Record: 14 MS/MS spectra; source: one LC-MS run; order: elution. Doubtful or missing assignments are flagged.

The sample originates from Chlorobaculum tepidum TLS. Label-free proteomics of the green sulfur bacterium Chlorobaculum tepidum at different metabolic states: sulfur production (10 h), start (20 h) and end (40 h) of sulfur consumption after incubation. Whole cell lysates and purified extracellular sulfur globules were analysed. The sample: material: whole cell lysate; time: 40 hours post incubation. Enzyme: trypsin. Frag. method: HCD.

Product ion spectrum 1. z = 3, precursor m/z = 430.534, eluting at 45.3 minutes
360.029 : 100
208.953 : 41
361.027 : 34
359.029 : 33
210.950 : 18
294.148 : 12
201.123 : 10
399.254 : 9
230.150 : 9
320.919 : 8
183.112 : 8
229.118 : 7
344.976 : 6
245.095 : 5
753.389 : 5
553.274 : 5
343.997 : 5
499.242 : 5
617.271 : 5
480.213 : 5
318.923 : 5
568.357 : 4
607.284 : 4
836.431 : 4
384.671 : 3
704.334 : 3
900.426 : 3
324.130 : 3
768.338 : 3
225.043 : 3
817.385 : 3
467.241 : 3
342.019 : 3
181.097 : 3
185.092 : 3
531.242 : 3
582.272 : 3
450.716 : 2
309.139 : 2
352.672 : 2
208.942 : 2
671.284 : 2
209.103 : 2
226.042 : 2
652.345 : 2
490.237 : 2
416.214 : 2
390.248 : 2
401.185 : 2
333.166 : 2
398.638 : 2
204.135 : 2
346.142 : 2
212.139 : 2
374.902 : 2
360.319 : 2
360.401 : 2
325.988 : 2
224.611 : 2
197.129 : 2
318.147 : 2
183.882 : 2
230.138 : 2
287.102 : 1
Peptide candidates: {"IDPM[+15.9949]TVHADM[+15.9949]K": "strong"}
Marked peaks:
* 201.12 = a2
* 229.12 = b2
* 230.15 = y2-CH4SO
* 294.15 = y2
* 309.14 = y5(2+)
* 416.21 = y4-CH4SO
* 480.21 = y4
* 499.24 = y9-CH4SO(2+)
* 531.24 = y9(2+)
* 553.27 = y5-CH4SO
* 617.27 = y5
* 652.35 = y6-CH4SO
* 753.39 = y7-CH4SO
* 817.39 = y7
* 900.43 = y8-CH4SO

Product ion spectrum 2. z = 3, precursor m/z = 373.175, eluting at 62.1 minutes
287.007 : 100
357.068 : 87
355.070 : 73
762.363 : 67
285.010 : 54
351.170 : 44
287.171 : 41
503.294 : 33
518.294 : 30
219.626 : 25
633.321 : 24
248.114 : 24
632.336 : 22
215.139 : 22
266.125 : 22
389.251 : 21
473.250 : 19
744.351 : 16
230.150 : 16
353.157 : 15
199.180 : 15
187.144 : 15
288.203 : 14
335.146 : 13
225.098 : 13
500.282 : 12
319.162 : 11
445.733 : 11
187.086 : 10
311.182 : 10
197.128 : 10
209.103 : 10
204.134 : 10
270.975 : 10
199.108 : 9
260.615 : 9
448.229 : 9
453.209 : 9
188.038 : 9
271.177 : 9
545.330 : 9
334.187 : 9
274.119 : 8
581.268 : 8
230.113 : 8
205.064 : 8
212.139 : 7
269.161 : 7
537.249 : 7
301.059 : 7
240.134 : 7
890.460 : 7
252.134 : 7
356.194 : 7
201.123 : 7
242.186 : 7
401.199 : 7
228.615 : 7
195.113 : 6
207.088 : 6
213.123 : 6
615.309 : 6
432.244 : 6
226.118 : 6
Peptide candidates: {"GAHSLDWGM[+15.9949]K": "strong"}
Marked peaks:
* 230.15 = y2-CH4SO
* 248.11 = b3-H2O
* 260.62 = y4-NH3(2+)
* 266.13 = b3
* 287.17 = y3-CH4SO
* 335.15 = b4-H2O
* 351.17 = y3
* 353.16 = b4
* 448.23 = b5-H2O
* 473.25 = y4-CH4SO
* 537.25 = y4
* 581.27 = b6
Probable co-eluting peptide: LLKEDETLR (3+), giving y2 288.20, y3 389.25, y4 518.29, y5 633.32, y6 762.36, y7 890.46

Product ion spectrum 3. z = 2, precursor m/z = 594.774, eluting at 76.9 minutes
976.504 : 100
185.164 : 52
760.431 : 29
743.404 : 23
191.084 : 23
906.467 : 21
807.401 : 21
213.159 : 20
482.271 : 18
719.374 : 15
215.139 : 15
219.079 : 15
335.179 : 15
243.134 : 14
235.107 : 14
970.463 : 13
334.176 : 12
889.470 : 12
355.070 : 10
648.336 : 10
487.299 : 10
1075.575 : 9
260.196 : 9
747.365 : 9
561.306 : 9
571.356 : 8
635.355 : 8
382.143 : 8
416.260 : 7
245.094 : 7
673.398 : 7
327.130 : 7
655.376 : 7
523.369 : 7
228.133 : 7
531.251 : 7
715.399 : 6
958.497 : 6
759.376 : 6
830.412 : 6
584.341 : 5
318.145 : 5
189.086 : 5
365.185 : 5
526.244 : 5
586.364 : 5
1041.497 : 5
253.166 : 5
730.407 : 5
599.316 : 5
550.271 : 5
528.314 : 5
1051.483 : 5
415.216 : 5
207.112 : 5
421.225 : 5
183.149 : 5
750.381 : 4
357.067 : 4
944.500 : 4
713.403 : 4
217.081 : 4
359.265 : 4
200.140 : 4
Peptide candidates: {"M[+15.9949]AYGDTIM[+15.9949]VR": "strong"}
Marked peaks:
* 191.08 = a2
* 219.08 = b2
* 318.15 = b3-CH4SO
* 382.14 = b3
* 421.23 = y3
* 571.36 = y5-CH4SO
* 635.36 = y5
* 743.40 = y7-CH4SO
* 750.38 = y6
* 807.40 = y7
* 906.47 = y8-CH4SO
* 970.46 = y8
* 1041.50 = y9
Probable co-eluting peptide: IVSESSVAAGIR (2+), giving b2 213.16, y4 416.26, y5 487.30, y6 586.36, y7 673.40, y8 760.43, y9 889.47, y10 976.50, y11 1075.58

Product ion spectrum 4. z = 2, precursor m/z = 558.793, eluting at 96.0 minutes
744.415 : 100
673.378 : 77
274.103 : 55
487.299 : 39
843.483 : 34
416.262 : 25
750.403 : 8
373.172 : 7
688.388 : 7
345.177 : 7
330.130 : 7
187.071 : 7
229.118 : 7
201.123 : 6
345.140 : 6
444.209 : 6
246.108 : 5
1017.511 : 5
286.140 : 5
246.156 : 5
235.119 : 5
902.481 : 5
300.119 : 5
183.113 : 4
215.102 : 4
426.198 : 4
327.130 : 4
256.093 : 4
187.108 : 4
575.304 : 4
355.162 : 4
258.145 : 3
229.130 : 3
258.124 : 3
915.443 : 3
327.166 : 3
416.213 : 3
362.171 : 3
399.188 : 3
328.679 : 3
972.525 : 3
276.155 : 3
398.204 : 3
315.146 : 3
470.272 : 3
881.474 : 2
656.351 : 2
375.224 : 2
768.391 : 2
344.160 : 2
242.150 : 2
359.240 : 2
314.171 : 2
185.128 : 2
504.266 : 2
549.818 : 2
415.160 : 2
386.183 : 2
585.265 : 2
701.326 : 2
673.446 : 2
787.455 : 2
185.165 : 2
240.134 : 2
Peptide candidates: {"SGEVAWAGIAR": "very strong"}
Marked peaks:
* 185.13 = int. IA
* 187.07 = int. GE
* 201.12 = int. EV-CO
* 229.12 = int. EV
* 229.13 = y2-NH3
* 242.15 = int. AGI
* 246.11 = a3
* 246.16 = y2
* 256.09 = b3-H2O
* 258.12 = int. AW
* 274.10 = b3
* 286.14 = int. GEV
* 315.15 = int. WAG
* 328.68 = y6-NH3(2+)
* 345.18 = a4
* 355.16 = b4-H2O
* 359.24 = y3
* 373.17 = b4
* 386.18 = int. AWAG
* 416.21 = a5
* 416.26 = y4
* 426.20 = b5-H2O
* 444.21 = b5
* 470.27 = y5-NH3
* 487.30 = y5
* 656.35 = y6-NH3
* 673.38 = y6
* 701.33 = b7
* 744.42 = y7
* 843.48 = y8
* 972.53 = y9

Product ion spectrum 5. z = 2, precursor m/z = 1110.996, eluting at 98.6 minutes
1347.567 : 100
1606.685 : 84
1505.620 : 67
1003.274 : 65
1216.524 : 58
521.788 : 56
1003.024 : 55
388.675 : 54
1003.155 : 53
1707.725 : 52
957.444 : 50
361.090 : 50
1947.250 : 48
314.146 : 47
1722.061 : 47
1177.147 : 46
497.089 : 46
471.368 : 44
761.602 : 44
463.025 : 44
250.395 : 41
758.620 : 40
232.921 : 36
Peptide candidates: {"QNAVTTTSAMSGDFMTSQSTR": "strong"}
Marked peaks:
* 314.15 = b3
* 957.44 = y8
* 1216.52 = y11
* 1347.57 = y12
* 1505.62 = y14
* 1606.69 = y15
* 1707.73 = y16

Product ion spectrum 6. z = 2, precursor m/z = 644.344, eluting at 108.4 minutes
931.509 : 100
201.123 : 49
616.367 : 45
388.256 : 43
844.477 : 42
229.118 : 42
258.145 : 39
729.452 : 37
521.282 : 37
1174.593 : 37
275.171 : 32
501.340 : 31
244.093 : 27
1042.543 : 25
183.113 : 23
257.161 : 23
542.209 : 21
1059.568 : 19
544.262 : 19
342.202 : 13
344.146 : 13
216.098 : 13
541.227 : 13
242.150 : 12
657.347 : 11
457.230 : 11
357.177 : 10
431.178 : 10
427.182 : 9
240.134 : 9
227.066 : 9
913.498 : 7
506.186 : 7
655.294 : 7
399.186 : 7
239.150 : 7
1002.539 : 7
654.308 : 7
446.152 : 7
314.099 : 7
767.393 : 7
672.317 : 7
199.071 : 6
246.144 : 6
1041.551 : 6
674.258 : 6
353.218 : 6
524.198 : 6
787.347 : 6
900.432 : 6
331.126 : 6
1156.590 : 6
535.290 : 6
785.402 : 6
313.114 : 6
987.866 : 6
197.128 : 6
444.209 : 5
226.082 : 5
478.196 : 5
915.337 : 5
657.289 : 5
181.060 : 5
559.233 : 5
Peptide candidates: {"LDQSDLDLLQK": "very strong"}
Marked peaks:
* 201.12 = a2
* 216.10 = int. QS
* 229.12 = b2
* 242.15 = int. LQ
* 244.09 = int. DQ
* 257.16 = y2-H2O
* 258.15 = y2-NH3
* 275.17 = y2
* 313.11 = int. DQS-H2O
* 331.13 = int. DQS
* 342.20 = int. LDL
* 344.15 = int. DLD
* 357.18 = b3
* 388.26 = y3
* 427.18 = b4-NH3
* 431.18 = int. SDLD
* 444.21 = b4
* 446.15 = int. DQSD
* 457.23 = int. DLDL
* 501.34 = y4
* 521.28 = y9-H2O(2+)
* 541.23 = b5-H2O
* 542.21 = b5-NH3
* 559.23 = b5
* 616.37 = y5
* 654.31 = b6-H2O
* 655.29 = b6-NH3
* 672.32 = b6
* 729.45 = y6
* 787.35 = b7
* 844.48 = y7
* 900.43 = b8
* 913.50 = y8-H2O
* 931.51 = y8
* 1041.55 = y9-H2O
* 1042.54 = y9-NH3
* 1059.57 = y9
* 1156.59 = y10-H2O
* 1174.59 = y10

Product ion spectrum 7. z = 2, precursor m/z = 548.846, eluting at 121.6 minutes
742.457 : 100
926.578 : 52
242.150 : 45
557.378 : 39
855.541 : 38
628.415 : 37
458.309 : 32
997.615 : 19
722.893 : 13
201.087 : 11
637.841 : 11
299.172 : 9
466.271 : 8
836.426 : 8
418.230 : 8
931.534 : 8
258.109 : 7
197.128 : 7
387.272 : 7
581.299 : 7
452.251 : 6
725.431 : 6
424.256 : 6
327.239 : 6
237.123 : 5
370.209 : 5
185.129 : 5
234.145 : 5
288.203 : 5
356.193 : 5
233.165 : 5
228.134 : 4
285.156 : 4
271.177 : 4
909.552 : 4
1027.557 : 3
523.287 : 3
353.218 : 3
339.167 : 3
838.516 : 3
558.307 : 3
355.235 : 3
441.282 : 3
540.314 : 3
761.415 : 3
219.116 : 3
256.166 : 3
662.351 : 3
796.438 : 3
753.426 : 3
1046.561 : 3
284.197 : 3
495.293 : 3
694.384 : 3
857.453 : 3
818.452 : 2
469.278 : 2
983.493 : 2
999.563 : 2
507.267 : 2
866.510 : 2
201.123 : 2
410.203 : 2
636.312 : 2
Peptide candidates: {"VAALNAVAVLR": "very strong"}
Marked peaks:
* 185.13 = int. AL
* 228.13 = int. LN
* 242.15 = b3
* 256.17 = int. AAL
* 271.18 = y2-NH3
* 284.20 = int. AVL
* 285.16 = int. NAV
* 288.20 = y2
* 299.17 = int. ALN
* 327.24 = a4
* 355.24 = b4
* 356.19 = int. NAVA
* 370.21 = int. AALN
* 387.27 = y3
* 441.28 = y4-NH3
* 452.25 = b5-NH3
* 458.31 = y4
* 469.28 = b5
* 523.29 = b6-NH3
* 540.31 = b6
* 557.38 = y5
* 628.42 = y6
* 725.43 = y7-NH3
* 742.46 = y7
* 838.52 = y8-NH3
* 855.54 = y8
* 909.55 = y9-NH3
* 926.58 = y9
* 997.62 = y10
Probable co-eluting peptide: AEGLIDDIRPFPSSK (3+), giving b2 201.09, y2 234.15, b3 258.11, y4 418.23, y6 662.35, y7 818.45, y8 931.53, y9 1046.56

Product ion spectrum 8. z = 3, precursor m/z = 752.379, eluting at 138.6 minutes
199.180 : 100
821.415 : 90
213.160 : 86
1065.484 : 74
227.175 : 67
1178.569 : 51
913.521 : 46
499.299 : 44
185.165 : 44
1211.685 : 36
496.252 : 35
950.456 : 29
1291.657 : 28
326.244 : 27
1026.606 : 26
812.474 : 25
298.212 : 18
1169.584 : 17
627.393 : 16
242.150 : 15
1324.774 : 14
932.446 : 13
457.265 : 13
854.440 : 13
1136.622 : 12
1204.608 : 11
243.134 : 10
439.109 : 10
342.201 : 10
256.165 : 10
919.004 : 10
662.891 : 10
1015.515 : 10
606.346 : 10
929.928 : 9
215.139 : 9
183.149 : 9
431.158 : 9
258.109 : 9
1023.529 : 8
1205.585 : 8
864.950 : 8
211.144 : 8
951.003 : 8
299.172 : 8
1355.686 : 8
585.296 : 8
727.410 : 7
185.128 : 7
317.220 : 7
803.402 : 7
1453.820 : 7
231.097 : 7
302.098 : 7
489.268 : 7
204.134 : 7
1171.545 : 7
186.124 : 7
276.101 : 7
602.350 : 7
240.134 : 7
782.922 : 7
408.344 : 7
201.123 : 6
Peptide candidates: {"IIAVAADDMSVSDIHDIGDLGK": "strong"}
Marked peaks:
* 186.12 = y2-H2O
* 199.18 = a2
* 204.13 = y2
* 227.18 = b2
* 242.15 = int. AVA
* 258.11 = int. AAD
* 298.21 = b3
* 302.10 = int. ADD
* 317.22 = y3
* 489.27 = y5
* 585.30 = y11(2+)
* 602.35 = y6
* 854.44 = y8
* 929.93 = y18(2+)
* 1169.58 = y11
* 1355.69 = y13
Probable co-eluting peptide: LLETAM[+15.9949]QELGQITGQKPQVR (3+), giving b4 457.27, y4 499.30, y5 627.39, b7 803.40, y7 812.47, y8 913.52, b8 932.45, y9 1026.61, y11 1211.69, y12 1324.77, y13 1453.82

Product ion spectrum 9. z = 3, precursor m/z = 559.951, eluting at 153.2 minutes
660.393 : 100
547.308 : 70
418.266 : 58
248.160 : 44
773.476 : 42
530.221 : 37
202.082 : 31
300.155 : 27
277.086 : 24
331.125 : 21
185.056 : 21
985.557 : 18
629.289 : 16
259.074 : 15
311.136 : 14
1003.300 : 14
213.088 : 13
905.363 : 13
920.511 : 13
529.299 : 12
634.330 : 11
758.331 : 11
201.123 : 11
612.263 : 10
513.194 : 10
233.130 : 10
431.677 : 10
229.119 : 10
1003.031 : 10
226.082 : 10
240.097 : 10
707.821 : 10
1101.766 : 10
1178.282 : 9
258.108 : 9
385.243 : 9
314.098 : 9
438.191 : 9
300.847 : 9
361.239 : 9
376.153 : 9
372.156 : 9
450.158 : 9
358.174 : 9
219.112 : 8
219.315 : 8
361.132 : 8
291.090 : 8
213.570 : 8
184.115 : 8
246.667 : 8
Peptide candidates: {"SNEQAVEM[+15.9949]ILEGITK": "very strong"}
Marked peaks:
* 185.06 = b2-NH3
* 201.12 = y4-NH3(2+)
* 202.08 = b2
* 229.12 = int. VE
* 240.10 = int. EQ-H2O
* 248.16 = y2
* 258.11 = int. EQ
* 259.07 = int. EM[+15.9949]-H2O
* 277.09 = int. EM[+15.9949]
* 300.16 = int. AVE
* 314.10 = b3-NH3
* 331.13 = b3
* 376.15 = int. VEM[+15.9949]
* 418.27 = y4
* 513.19 = b5-NH3
* 529.30 = y5-H2O
* 530.22 = b5
* 547.31 = y5
* 612.26 = b6-NH3
* 629.29 = b6
* 660.39 = y6
* 758.33 = b7
* 773.48 = y7
* 905.36 = b8
* 920.51 = y8
* 985.56 = y9-CH4SO

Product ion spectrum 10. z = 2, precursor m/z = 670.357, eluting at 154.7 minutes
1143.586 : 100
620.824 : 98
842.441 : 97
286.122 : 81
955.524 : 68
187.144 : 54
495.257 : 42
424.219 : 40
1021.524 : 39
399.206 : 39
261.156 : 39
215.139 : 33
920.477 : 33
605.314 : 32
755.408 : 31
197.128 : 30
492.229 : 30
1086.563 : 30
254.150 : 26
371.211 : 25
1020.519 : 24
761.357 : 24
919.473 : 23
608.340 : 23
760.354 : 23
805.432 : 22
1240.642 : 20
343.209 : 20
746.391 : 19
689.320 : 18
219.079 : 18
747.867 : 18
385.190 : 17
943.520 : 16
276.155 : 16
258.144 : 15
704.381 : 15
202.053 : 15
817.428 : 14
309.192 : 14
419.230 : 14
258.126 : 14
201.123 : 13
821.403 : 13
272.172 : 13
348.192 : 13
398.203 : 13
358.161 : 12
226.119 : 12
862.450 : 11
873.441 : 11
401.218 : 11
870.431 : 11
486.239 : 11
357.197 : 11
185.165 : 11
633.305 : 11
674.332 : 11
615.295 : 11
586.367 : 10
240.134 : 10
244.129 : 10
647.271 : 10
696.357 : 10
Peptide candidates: {"VPGMLSFLAYNK": "very strong"}
Marked peaks:
* 197.13 = b2
* 201.12 = int. LS
* 244.13 = y2-NH3
* 254.15 = b3
* 261.16 = y2
* 286.12 = int. PGM
* 348.19 = int. LSF
* 357.20 = a4
* 385.19 = b4
* 399.21 = int. PGML
* 419.23 = int. SFLA
* 424.22 = y3
* 486.24 = int. PGMLS
* 495.26 = y4
* 608.34 = y5
* 620.82 = y11(2+)
* 633.31 = int. PGMLSF
* 755.41 = y6
* 842.44 = y7
* 955.52 = y8
* 1086.56 = y9
* 1143.59 = y10
* 1240.64 = y11

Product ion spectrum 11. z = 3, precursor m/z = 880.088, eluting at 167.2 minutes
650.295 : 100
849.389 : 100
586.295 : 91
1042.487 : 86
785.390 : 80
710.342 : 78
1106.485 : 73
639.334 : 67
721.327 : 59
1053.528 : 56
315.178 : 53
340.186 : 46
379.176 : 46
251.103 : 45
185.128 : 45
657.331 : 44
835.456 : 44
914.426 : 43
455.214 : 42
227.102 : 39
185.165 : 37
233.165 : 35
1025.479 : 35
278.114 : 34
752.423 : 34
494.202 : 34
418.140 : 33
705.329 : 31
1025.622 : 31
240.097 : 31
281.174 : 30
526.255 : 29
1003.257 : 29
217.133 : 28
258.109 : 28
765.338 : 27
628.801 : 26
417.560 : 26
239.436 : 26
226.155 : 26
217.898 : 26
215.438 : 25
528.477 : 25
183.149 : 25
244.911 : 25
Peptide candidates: {"IPELDALTMSYNAIQEGAAGVDM[+15.9949]GR": "strong"}
Marked peaks:
* 183.15 = a2
* 240.10 = int. EGA-H2O
* 258.11 = int. EGA
* 315.18 = y3-CH4SO
* 340.19 = b3
* 379.18 = y3
* 455.21 = int. PELD
* 494.20 = y4
* 586.30 = y6-CH4SO
* 639.33 = b6
* 650.30 = y6
* 657.33 = y7-CH4SO
* 721.33 = y7
* 752.42 = b7
* 785.39 = y9-CH4SO
* 835.46 = b8-H2O
* 849.39 = y9
* 914.43 = y10-CH4SO
* 1042.49 = y11-CH4SO
* 1053.53 = b10-H2O
* 1106.49 = y11

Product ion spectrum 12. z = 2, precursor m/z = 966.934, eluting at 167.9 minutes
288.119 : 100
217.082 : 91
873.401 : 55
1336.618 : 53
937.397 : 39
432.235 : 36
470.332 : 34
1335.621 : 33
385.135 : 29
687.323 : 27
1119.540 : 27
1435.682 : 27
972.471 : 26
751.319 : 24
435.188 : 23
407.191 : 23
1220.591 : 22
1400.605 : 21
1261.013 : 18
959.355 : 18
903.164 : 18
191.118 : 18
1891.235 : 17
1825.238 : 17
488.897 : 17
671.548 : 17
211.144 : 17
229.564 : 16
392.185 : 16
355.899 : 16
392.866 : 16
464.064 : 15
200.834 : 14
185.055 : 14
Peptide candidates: {"SEAFVDTFVWGM[+15.9949]DWAR": "strong"}
Marked peaks:
* 217.08 = b2
* 288.12 = b3
* 407.19 = a4
* 432.24 = y3
* 435.19 = b4
* 687.32 = y6-CH4SO
* 751.32 = y6
* 873.40 = y7-CH4SO
* 937.40 = y7
* 972.47 = y8-CH4SO
* 1119.54 = y9-CH4SO
* 1220.59 = y10-CH4SO

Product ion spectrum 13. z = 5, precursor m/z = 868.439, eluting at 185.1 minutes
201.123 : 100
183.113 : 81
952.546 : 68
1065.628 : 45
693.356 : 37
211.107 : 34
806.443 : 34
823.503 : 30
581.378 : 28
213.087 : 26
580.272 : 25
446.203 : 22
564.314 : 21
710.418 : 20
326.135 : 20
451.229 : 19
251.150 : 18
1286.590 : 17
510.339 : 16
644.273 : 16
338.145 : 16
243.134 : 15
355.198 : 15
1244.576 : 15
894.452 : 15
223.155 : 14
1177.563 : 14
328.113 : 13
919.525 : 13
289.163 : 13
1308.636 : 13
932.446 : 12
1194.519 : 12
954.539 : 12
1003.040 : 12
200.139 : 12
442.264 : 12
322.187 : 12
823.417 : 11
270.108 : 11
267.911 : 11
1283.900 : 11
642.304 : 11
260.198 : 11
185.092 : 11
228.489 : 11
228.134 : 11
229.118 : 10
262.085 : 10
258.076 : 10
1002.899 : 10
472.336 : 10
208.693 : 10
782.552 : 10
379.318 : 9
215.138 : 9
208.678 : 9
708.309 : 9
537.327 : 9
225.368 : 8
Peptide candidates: {"EVDPDGIM[+15.9949]NPGKLEDYEALNHIFTPSFNLLELEAHILK": "weak"}
Marked peaks:
* 201.12 = a2
* 211.11 = b2-H2O
* 229.12 = b2
* 260.20 = y2
* 270.11 = int. PDG
* 322.19 = int. AHI
* 326.14 = b3-H2O
* 328.11 = int. DPD
* 338.15 = int. EAH
* 446.20 = int. PSFN
* 451.23 = int. LEAH
* 510.34 = y4
* 581.38 = y5
* 644.27 = int. PDGIM[+15.9949]N
* 710.42 = y6
* 823.50 = y7
* 952.55 = y8
* 1065.63 = y9

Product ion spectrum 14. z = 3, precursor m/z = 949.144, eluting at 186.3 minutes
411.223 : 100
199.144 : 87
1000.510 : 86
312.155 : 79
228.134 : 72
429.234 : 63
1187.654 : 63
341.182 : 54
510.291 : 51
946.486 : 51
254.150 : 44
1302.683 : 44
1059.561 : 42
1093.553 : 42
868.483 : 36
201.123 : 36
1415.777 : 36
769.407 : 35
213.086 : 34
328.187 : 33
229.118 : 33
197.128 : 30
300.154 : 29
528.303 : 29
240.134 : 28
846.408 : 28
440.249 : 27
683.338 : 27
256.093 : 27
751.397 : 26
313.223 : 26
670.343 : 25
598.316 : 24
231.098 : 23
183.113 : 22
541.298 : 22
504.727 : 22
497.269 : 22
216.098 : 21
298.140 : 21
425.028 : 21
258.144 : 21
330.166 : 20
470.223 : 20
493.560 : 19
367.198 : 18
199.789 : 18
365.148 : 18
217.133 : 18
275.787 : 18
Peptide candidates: {"VAGIGFDWPSDEGVLDKLTEEIGELR": "strong"}
Marked peaks:
* 228.13 = b3
* 300.15 = int. EIG
* 328.19 = int. VLD
* 846.41 = b8
* 946.49 = y8
* 1000.51 = y18(2+)
* 1059.56 = y9
* 1093.55 = y19(2+)
* 1187.65 = y10
* 1302.68 = y11
* 1415.78 = y12